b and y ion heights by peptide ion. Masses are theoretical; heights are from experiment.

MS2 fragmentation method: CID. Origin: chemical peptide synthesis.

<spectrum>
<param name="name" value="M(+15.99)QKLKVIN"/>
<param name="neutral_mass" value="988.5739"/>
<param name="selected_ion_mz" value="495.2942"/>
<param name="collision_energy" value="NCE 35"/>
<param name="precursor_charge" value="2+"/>
<mass>429.27 586.39 744.44 714.49 473.31 645.38 421.78 246.14 276.10 372.73 857.53 517.28 842.55 345.21 404.20 259.14 323.19</mass>
<ab>1.00 0.12 0.12 0.11 0.10 0.10 0.09 0.08 0.08 0.08 0.08 0.06 0.05 0.03 0.03 0.02 0.01</ab>
<assignment>"b7(2+)" "y5" "b6" "y6" "y4" "b5" "y7(2+)" "y2" "b2" "b6(2+)" "b7" "b4" "y7" "y3" "b3" "b4(2+)" "b5(2+)"</assignment>
</spectrum>

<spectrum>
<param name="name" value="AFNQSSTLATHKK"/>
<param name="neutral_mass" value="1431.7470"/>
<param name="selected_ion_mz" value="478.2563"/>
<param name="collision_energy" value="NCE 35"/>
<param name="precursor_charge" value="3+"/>
<mass>607.83 219.11 550.81 681.36 486.78 443.26 399.75 461.21</mass>
<ab>1.00 0.07 0.07 0.06 0.04 0.02 0.01 0.01</ab>
<assignment>"y11(2+)" "b2" "y10(2+)" "y12(2+)" "y9(2+)" "y8(2+)" "y7(2+)" "b4"</assignment>
</spectrum>

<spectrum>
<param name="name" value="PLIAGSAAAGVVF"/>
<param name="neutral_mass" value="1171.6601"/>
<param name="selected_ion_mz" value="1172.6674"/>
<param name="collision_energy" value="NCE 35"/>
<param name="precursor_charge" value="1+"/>
<mass>1007.59 908.52 752.43 809.45 681.39 610.36 539.32 721.39 849.45 962.53 395.27 778.41 421.24</mass>
<ab>1.00 0.97 0.31 0.27 0.16 0.10 0.04 0.03 0.03 0.03 0.02 0.02 0.01</ab>
<assignment>"b12" "b11" "b9" "b10" "b8" "b7" "b6" "y8" "y10" "y11" "b4" "y9" "y4"</assignment>
</spectrum>

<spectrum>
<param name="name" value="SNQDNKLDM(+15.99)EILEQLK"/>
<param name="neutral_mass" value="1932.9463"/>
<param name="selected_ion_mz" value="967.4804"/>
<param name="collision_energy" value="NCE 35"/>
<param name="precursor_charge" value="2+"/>
<mass>915.42 745.40 1019.54 1134.57 1247.66 630.38 800.39 894.43 743.47 923.96 1304.58 517.30 802.91 866.94 872.51 1417.66 1546.71 388.26 687.31 837.89 1191.49 1375.75 1489.79 445.17 559.21 596.25 652.79 709.34 1674.76</mass>
<ab>1.00 0.91 0.73 0.73 0.64 0.55 0.55 0.45 0.36 0.36 0.36 0.27 0.27 0.27 0.27 0.27 0.27 0.18 0.18 0.18 0.18 0.18 0.18 0.09 0.09 0.09 0.09 0.09 0.09</ab>
<assignment>"b8" "y12(2+)" "y8" "y9" "y10" "y5" "b7" "b15(2+)" "y6" "y15(2+)" "b11" "y4" "y13(2+)" "y14(2+)" "y7" "b12" "b13" "y3" "b6" "b14(2+)" "b10" "y11" "y12" "b4" "b5" "b10(2+)" "b11(2+)" "b12(2+)" "b14"</assignment>
</spectrum>